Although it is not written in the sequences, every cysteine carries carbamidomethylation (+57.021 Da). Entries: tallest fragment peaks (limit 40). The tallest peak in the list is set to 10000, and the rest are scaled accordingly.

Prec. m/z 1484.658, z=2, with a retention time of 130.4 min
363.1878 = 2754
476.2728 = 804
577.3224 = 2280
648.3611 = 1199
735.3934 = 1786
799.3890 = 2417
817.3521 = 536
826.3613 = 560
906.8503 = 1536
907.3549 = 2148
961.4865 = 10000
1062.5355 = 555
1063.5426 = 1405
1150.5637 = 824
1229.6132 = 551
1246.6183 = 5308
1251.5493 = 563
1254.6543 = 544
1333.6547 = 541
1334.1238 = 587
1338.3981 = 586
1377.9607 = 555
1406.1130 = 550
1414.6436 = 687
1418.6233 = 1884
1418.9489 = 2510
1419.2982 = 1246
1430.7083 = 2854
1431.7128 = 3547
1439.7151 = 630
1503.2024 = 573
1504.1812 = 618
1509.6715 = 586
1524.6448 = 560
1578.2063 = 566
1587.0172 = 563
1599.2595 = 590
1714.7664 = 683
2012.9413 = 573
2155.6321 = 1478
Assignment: (+42.01)-IDWGEEYSNSGGGGSPSPSTPESATLSEK
Confidence in the match: 0.90
Modifications: acetylation on the N-terminus; Explained intensity: 54%; Protein match: Protein Niban 2 (NIBAN2, Q96TA1); Residues: 587-615; Measured neutral mass: 2967.301 Da; Residues the ladder does not order: I1-S15, P18-S19, P21-E22, S27-K29
What each peak is:
  363.1878 y3
  476.2728 y4
  577.3224 y5
  648.3611 y6
  735.3934 y7
  961.4865 y9
  1062.5355 y10
  1246.6183 y12
  1333.6547 y13
  1430.7083 y14
  1431.7128 y14 M+1

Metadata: The origin of the sample is Homo sapiens. Fragmentation mode: HCD.